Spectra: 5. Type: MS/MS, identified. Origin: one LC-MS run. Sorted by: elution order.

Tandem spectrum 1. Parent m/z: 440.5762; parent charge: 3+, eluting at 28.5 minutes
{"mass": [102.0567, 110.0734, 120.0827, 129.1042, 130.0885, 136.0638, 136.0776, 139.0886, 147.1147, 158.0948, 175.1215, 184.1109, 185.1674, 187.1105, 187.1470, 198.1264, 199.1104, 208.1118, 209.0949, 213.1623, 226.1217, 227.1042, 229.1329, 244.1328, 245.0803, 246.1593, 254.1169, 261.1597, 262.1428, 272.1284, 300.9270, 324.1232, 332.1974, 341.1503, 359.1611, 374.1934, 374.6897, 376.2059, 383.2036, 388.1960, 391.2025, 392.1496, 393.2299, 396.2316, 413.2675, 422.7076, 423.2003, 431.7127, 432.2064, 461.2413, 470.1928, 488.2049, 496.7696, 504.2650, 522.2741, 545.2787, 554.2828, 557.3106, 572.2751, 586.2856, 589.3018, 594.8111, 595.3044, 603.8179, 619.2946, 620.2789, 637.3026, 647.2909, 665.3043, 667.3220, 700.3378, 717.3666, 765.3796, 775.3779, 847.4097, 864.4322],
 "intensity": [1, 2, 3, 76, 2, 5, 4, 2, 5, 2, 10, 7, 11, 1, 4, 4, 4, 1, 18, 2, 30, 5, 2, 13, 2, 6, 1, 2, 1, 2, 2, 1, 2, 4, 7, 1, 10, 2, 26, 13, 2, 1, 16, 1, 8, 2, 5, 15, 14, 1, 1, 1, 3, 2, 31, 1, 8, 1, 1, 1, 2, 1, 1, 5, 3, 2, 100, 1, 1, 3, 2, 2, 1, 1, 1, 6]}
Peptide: IVDKFQQEANK (confidence 0.90)
Explained peaks: 147.11 -> y1 +K; 261.16 -> y2 +N; 332.20 -> y3 +A; 461.24 -> y4 +E; 589.30 -> y5 +Q; 717.37 -> y6 +Q; 864.43 -> y7 +F; 496.77 -> y8 2+ +K; 554.28 -> y9 2+ +D; 603.82 -> y10 2+ +V; 213.16 -> b2 +IV; 129.10 -> y1-H2O; 130.09 -> y1-NH3; 244.13 -> y2-NH3; 572.28 -> y5-NH3; 700.34 -> y6-NH3; 847.41 -> y7-NH3; 545.28 -> y9-H2O 2+; 594.81 -> y10-H2O 2+; 595.30 -> y10-NH3 2+; 185.17 -> a2; 102.06 -> E immonium; 120.08 -> F immonium

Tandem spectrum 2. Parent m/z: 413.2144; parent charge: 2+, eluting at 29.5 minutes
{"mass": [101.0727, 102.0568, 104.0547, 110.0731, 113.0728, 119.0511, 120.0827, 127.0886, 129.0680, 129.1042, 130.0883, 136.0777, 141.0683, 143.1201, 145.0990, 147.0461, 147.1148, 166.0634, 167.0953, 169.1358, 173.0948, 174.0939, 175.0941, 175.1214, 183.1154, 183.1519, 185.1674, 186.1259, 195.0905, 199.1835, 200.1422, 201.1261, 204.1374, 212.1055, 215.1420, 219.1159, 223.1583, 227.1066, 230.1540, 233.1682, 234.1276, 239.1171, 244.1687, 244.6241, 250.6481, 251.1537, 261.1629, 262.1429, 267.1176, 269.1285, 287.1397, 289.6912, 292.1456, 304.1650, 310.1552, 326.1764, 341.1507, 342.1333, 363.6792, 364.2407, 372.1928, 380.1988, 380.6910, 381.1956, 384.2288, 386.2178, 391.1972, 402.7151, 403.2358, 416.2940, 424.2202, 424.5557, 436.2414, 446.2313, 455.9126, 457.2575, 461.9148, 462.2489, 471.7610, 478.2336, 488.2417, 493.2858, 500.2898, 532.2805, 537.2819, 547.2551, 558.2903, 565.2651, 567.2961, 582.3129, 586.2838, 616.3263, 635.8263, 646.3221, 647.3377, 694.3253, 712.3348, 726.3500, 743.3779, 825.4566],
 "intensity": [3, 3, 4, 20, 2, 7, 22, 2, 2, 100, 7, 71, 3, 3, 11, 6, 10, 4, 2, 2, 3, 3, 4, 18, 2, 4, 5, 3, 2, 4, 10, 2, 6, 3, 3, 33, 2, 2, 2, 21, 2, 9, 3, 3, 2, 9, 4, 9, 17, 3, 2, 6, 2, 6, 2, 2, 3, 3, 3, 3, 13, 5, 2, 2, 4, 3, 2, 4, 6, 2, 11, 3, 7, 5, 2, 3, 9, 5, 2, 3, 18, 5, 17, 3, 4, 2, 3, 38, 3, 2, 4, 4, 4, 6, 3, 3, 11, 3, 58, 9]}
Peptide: LFSSSER (confidence 0.99)
Explained peaks: 175.12 -> y1 +R; 304.17 -> y2 +E; 391.20 -> y3 +S; 478.23 -> y4 +S; 565.27 -> y5 +S; 712.33 -> y6 +F; 261.16 -> b2 +LF; 287.14 -> y2-NH3; 547.26 -> y5-H2O; 694.33 -> y6-H2O; 233.17 -> a2; 102.06 -> E immonium; 120.08 -> F immonium

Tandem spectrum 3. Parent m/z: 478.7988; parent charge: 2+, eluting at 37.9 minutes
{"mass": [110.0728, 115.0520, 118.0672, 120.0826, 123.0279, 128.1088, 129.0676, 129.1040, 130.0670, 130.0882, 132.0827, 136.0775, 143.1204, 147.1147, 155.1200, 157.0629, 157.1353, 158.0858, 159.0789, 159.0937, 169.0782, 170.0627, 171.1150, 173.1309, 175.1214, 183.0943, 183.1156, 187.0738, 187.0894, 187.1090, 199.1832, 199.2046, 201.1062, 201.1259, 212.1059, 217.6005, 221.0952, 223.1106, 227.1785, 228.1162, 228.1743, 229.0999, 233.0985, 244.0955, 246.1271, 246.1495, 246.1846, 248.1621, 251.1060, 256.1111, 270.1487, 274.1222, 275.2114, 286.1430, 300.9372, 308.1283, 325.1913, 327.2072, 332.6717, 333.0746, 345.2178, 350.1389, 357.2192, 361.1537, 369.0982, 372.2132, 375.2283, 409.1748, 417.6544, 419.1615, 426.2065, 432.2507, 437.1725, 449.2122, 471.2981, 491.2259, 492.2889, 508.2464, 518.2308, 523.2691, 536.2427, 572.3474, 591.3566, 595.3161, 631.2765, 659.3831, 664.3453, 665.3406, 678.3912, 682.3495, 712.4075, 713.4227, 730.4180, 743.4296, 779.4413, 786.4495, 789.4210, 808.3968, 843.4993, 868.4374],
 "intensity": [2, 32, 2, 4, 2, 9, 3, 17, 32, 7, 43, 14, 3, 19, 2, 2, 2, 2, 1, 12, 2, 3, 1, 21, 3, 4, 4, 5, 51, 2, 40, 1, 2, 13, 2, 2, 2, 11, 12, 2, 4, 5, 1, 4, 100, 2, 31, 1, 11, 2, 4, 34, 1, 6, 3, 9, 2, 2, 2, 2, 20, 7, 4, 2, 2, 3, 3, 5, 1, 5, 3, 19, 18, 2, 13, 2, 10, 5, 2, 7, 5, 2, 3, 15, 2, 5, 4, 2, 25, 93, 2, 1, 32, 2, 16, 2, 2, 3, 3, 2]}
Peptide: LIASTPNLK (confidence 0.90)
Explained peaks: 147.11 -> y1 +K; 471.30 -> y4 +PNL; 572.35 -> y5 +T; 659.38 -> y6 +S; 730.42 -> y7 +A; 843.50 -> y8 +I; 227.18 -> b2 +LI; 129.10 -> y1-H2O; 130.09 -> y1-NH3; 357.22 -> y3-NH3; 712.41 -> y7-H2O; 199.18 -> a2
Apparently also in the isolation window: SWSYGEVK [z=2] - 246.18 -> y2; 274.12 -> b2; 361.15 -> b3; 375.23 -> y3; 432.25 -> y4; 595.32 -> y5; 682.35 -> y6

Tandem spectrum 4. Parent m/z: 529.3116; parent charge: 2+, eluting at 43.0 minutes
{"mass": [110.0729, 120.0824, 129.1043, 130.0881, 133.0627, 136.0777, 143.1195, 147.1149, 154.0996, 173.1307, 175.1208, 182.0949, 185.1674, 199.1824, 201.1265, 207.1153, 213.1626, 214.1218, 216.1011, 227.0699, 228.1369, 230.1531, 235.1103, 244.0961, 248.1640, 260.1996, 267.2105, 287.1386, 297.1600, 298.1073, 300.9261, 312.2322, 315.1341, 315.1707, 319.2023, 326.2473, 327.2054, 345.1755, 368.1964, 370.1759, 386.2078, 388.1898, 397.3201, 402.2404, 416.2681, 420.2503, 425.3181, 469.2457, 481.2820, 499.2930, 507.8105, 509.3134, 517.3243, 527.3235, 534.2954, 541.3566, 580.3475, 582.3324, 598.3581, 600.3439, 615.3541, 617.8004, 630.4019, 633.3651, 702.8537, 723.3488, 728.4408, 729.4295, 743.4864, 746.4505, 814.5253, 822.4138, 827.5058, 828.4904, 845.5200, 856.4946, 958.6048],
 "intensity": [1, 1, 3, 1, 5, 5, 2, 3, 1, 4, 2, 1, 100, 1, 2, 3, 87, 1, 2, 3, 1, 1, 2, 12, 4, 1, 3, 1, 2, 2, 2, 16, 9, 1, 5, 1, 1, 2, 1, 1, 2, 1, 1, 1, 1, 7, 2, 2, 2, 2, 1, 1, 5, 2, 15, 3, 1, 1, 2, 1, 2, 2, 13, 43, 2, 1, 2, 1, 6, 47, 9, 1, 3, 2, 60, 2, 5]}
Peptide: DQAIITAGIR (confidence 0.90)
Explained peaks: 175.12 -> y1 +R; 416.27 -> y4 +AGI; 630.40 -> y6 +IT; 743.49 -> y7 +I; 814.53 -> y8 +A; 244.10 -> b2 +DQ; 315.13 -> b3 +A; 227.07 -> b2-NH3; 298.11 -> b3-NH3; 216.10 -> a2; 287.14 -> a3
Apparently also in the isolation window: VLVIVNTATK [z=2] - 147.11 -> y1; 213.16 -> b2; 248.16 -> y2; 312.23 -> b3; 319.20 -> y3; 420.25 -> y4; 425.32 -> b4; 534.30 -> y5; 633.37 -> y6; 746.45 -> y7; 845.52 -> y8; 958.60 -> y9

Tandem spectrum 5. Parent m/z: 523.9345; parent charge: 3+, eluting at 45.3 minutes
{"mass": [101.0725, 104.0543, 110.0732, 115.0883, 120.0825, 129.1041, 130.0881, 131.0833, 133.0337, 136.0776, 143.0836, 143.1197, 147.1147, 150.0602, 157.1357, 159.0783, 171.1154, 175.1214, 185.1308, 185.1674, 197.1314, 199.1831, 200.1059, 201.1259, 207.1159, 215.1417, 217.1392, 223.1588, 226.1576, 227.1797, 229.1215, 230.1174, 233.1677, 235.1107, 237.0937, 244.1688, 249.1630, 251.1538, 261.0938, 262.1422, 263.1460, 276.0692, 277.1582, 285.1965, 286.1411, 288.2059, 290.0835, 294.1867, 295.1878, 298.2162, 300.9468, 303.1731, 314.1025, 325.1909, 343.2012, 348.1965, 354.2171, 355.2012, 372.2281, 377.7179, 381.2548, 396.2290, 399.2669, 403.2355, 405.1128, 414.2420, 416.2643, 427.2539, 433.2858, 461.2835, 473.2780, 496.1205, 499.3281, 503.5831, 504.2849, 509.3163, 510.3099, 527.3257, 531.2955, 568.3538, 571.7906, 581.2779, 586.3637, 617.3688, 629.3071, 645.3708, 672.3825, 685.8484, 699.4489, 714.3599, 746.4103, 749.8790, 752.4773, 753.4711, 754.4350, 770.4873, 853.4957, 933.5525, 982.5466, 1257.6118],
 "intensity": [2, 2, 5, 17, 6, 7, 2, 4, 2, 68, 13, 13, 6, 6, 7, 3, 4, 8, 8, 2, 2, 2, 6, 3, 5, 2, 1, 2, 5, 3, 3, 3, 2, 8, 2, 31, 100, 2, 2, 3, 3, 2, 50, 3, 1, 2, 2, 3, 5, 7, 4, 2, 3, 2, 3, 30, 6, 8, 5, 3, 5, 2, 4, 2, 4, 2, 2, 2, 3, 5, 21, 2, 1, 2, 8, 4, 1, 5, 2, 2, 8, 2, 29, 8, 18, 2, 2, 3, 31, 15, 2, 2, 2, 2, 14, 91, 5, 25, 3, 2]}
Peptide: AAGIDC[+57.0215]EVHLTLDR (confidence 0.99)
Explained peaks: 175.12 -> y1 +R; 403.24 -> y3 +LD; 504.28 -> y4 +T; 617.37 -> y5 +L; 754.44 -> y6 +H; 377.72 -> y6 2+; 853.50 -> y7 +V; 427.25 -> y7 2+; 982.55 -> y8 +E; 571.79 -> y9 2+ +C[+57.0215]; 1257.61 -> y10 +D; 629.31 -> y10 2+; 685.85 -> y11 2+ +I; 714.36 -> y12 2+ +G; 749.88 -> y13 2+ +A; 143.08 -> b2 +AA; 200.11 -> b3 +G; 115.09 -> a2; 110.07 -> H immonium
Apparently also in the isolation window: IYALLTQPK [z=2] - 147.11 -> y1; 244.17 -> y2; 277.16 -> b2; 348.20 -> b3; 372.23 -> y3; 461.28 -> b4; 473.28 -> y4; 586.36 -> y5; 699.45 -> y6; 770.49 -> y7; 933.55 -> y8

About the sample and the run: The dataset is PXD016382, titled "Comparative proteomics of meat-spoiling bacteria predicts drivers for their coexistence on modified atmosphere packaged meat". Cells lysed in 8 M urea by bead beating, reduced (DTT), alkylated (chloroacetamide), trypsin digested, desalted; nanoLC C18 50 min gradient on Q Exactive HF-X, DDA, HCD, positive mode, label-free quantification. Experimental condition: material: bacterial cells; medium: meat simulation medium; time: exponential growth phase. Digestion enzyme: trypsin. Data were collected with HCD fragmentation on Q Exactive HF-X.